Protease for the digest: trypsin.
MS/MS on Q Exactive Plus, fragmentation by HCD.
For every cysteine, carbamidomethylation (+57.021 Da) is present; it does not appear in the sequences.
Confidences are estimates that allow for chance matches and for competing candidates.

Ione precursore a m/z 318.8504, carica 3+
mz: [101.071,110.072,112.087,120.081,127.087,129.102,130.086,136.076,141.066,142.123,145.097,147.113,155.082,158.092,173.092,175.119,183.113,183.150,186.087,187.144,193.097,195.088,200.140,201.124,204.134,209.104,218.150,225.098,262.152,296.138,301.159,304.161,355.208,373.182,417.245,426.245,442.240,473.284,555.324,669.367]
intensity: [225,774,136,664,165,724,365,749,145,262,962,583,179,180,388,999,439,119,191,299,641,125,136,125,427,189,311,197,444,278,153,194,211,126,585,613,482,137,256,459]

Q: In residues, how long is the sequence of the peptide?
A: Residues: 9.

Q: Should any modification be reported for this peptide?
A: No.

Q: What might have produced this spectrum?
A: LTANISHAK
Confidence: secure

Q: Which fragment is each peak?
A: imm(H) 110.072, y1-H2O 129.102, y1 147.113, y4 442.240, y6 669.367, y1-NH3 130.086, y2 218.150, a2 187.144, int(SHA) 296.138, y5 555.324, y3 355.208, y2-H2O 200.140, y2-NH3 201.124

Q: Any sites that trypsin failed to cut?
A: Missed cleavages: none.

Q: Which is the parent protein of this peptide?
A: Uncharacterized protein (AXG93_1231s1150, A0A176VRQ0), residues 216 to 224; the same sequence is also encoded elsewhere (other genes: 1).

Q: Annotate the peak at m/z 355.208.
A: Assignment for m/z 355.208: y3, i.e. the last 3 residues (HAK), charge 1+.

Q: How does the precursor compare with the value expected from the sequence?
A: Against the calculated m/z of 318.8504, the error is -0.1 ppm.